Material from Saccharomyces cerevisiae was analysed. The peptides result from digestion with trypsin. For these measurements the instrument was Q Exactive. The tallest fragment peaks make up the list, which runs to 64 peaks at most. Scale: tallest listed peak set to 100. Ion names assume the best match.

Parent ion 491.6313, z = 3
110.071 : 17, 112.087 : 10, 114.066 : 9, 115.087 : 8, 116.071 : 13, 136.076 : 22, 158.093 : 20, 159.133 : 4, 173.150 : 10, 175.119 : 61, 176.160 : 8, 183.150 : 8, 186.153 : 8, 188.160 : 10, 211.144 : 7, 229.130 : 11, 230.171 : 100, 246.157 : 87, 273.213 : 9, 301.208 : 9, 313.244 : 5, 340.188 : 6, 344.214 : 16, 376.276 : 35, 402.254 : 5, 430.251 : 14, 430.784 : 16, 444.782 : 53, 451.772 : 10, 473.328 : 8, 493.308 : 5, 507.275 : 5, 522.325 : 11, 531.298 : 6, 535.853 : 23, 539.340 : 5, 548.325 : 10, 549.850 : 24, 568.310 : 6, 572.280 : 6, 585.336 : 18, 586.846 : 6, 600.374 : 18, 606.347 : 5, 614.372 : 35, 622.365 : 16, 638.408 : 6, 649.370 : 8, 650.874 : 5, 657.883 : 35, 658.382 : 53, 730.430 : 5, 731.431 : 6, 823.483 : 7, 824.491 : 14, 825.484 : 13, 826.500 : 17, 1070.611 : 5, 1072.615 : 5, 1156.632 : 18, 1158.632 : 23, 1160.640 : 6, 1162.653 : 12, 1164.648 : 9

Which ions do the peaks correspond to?
y1 +R at 175.119, y2 +A at 246.157, y5 +PLE at 585.336, y7²⁺ +TK(tmt) at 522.325, y8²⁺ +E at 586.846, b1 +(tmt)-A at 301.208, b2 +E at 430.251, b3 +T at 531.298, b4²⁺ +K(tmt) at 444.782, b5²⁺ +P at 493.308, b6²⁺ +L at 549.850, b7²⁺ +E at 614.372, y1-NH3 at 158.093, y2-NH3 at 229.130, y5-NH3 at 568.310, a1 at 273.213, a2 at 402.254, int. PLE at 340.188, immonium R-NH3 at 112.087, whole tag at 230.171

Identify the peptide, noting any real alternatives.
1) (tmt)-AETK(tmt)PLEAR - very high, 99%

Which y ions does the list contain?
y1, y2, y5, y7 and y8.

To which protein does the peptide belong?
Saccharopine dehydrogenase [NAD(+), L-lysine-forming] (LYS1, P38998), residues 10 to 18.

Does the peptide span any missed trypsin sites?
No site was missed.